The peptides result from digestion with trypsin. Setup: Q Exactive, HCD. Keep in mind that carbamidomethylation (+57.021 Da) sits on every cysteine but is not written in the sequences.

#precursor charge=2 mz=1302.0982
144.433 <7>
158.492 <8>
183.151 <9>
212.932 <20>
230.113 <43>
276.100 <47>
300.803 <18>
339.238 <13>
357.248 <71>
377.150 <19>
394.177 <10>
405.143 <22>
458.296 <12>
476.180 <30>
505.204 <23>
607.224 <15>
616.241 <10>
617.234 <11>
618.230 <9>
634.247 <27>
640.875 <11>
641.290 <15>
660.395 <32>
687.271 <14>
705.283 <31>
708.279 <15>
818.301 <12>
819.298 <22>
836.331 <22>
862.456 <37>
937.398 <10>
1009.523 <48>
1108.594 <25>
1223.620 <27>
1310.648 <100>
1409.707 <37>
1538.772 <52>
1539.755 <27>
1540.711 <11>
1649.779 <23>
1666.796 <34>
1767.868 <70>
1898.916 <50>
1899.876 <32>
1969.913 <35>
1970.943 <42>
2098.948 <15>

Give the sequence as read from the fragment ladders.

The precursor appears at m/z 1302.0982 with charge 2+; its neutral mass is 2602.182 Da.

The y series goes from the C-terminus, and its starting value is water plus a proton (19.018):
y 357.248: +338.230 = a gap, left open
y 458.296: +101.048 = T
y 660.395: +202.099 = a gap consistent with T + T
y 862.456: +202.061 = maybe A + M, or D + S; order not shown
y 1009.523: +147.067 = F
y 1108.594: +99.071 = V
y 1223.620: +115.026 = D
y 1310.648: +87.028 = S
y 1409.707: +99.059 = V
y 1666.796: +257.089 = maybe C(+57.02) + P, or E + Q; order not shown
y 1969.913: +303.117 = maybe M(+15.99) + R; order not shown
y 2098.948: +129.035 = E
Going from the last y ion to the whole peptide (MH+): 504.24 = a gap, left open

b series, N-terminal residue first, counted from a proton (1.007):
b2 230.113: +229.106 = maybe Q + T; order not shown
b3 377.150: +147.037 = M(+15.99)
b4 505.204: +128.054 = Q
b5 634.247: +129.043 = E
b6 705.283: +71.036 = A
b7 836.331: +131.048 = M

Between the cleavages of b 836.331 and y 1666.796, by the precursor mass: 101.07 = T

Together the steps give [229.106 Da]M(ox)QEAMT[257.089 Da]VSDVF[202.061 Da][202.099 Da]T[338.230 Da], with each open stretch written as its mass.

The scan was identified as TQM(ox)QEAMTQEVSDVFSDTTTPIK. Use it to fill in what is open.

229.106 = TQ (calculated 229.106)
257.089 = QE (calculated 257.101)
202.061 = SD (calculated 202.059)
202.099 = TT (calculated 202.095)
338.230 = PIK (calculated 338.232)
Its calculated mass is 2602.178 Da, and the precursor gives 2602.182.

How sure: 0.99
Ions assigned: y12 1310.65, y3 357.25, y16 1767.87, y14 1538.77, y17 1898.92, y9 1009.52, internal-QM(ox) 276.10, b2 230.11, y8 862.46, y13 1409.71, y18 1969.91, y15 1666.80, y6 660.40, b6 705.28, internal-M(ox)QEA 476.18, y11 1223.62, b5 634.25, y10 1108.59, b4 505.20, y15-17 1649.78, internal-M(ox)QE 405.14, b7-17 819.30, b7 836.33, b3 377.15, y19 2098.95, b6-64 641.29, b6-18 687.27, y3-18 339.24, b7-18 818.30, y4 458.30, b5-17 617.23, b5-18 616.24